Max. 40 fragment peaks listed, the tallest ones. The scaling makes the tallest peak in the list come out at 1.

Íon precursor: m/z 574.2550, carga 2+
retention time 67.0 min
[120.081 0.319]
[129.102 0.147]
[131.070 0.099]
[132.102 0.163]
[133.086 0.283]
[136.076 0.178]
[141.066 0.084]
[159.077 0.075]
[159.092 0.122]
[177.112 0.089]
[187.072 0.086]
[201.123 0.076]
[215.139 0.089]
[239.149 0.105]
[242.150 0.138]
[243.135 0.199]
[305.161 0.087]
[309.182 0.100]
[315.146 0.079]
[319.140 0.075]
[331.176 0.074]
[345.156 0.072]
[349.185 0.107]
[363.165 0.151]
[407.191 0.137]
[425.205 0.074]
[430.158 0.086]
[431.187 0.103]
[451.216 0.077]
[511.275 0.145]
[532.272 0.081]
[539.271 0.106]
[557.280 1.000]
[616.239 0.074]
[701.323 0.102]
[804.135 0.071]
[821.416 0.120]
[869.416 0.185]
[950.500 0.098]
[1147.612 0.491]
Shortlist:
1. GEDGAWQGSQL: 90%
Elemental formula: C48H70N14O19; Calculated monoisotopic mass: 1146.4942 Da; Intensity explained: 19%; Backbone bonds with an ion: 4 of 10; Protein's organism: Homo sapiens; Order taken from the database: G1-E2, D3-A5, Q7-Q10
Fragment annotation:
132.10 y1
532.27 y5
187.07 b2
430.16 b5
616.24 b6
242.15 y2-18
243.14 y2-17
701.32 y6-17
159.08 a2
159.09 Imm-W

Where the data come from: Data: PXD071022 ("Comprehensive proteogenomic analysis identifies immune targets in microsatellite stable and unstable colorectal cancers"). The sample derives from Homo sapiens. Conditions of this sample: material: primary tumor tissue (colon); clinical group: colorectal adenocarcinoma; extract: HLA class I peptides (W6/32 immunoprecipitation). Protease digestion: not performed. MS used: Orbitrap Ascend.